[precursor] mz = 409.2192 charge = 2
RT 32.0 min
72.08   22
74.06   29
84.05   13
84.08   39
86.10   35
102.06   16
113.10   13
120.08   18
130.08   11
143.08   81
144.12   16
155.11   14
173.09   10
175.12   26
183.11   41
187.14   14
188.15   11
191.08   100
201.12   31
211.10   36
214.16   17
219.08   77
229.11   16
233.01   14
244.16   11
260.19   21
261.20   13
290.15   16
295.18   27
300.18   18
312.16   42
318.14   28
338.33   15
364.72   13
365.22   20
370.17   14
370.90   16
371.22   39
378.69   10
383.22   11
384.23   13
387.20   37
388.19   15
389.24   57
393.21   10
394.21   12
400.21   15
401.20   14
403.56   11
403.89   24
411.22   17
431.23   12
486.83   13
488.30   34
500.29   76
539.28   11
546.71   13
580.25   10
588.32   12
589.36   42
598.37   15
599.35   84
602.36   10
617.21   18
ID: SMVLPDR - fairly confident
PTMs: none | Elemental formula: C34H60N10O11S | Theoretical neutral mass: 816.4164 Da | Bonds covered: 5 of 6 | Neutral mass: 816.424 Da | Residues the ladder does not order: S1-M2
Annotation: a2 at 191.08, y5 at 599.35, b2 at 219.08, y3 at 387.20, immonium L/I at 86.10, b3 at 318.14, y1 at 175.12, immonium V at 72.08, y5(2+) at 300.18, y2 at 290.15, p-H2O(2+) at 400.21, y3-NH3 at 370.17, b4 at 431.23

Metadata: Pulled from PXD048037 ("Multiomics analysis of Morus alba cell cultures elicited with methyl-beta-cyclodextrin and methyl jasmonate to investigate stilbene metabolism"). The sample material stems from Morus alba. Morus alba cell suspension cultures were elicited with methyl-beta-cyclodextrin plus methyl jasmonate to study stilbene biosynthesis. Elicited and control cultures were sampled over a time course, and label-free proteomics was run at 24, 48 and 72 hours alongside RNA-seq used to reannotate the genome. The sample: material: suspension culture cells; extract: total protein, phenol extraction, tryptic digest. The digest was prepared with trypsin. Acquisition details: instrument 6550 iFunnel Q-TOF LC/MS, fragmentation CID.